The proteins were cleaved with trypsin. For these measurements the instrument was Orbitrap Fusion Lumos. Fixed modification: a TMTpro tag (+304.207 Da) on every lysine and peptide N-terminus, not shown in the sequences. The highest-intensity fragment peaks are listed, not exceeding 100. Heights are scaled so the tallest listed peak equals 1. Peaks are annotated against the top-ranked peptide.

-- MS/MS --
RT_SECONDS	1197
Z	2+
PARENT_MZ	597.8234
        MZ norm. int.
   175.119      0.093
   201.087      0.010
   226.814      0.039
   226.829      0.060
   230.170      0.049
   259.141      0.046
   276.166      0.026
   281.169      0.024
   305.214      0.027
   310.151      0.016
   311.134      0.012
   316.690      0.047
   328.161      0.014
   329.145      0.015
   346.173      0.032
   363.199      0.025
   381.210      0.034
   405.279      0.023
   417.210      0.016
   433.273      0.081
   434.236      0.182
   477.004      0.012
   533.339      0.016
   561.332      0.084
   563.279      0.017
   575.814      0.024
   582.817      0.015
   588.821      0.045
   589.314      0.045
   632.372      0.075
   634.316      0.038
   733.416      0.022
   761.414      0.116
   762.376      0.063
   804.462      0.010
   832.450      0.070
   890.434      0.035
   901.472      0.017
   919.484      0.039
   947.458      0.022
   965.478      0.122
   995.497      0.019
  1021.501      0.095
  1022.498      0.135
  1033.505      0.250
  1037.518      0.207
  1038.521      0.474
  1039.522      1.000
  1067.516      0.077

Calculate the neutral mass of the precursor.
1193.632 Da, from (m/z − 1.00728) × 2.

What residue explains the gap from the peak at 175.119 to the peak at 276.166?
Subtraction gives 101.047, which matches the residue mass of threonine (T) (101.048).

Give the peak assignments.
{"y1": 175.12, "y2-NH3": 259.14, "y2": 276.17, "whole tag": 305.21, "int QAE-H2O": 311.13, "int QAE": 329.15, "y3-NH3": 346.17, "y3": 363.20, "a1": 405.28, "y4-NH3": 417.21, "b1": 433.27, "y4": 434.24, "a2": 533.34, "b2": 561.33, "y5": 563.28, "prec-H2O(2+)": 588.82, "prec-NH3(2+)": 589.31, "b3": 632.37, "y6": 634.32, "a4": 733.42, "b4": 761.41, "y7": 762.38, "b5": 832.45, "b6-H2O": 901.47, "b6": 919.48}

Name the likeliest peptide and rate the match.
1) QQAEASTR 0.99

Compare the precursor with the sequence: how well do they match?
Calculated m/z 597.8235 implies an error of -0.2 ppm.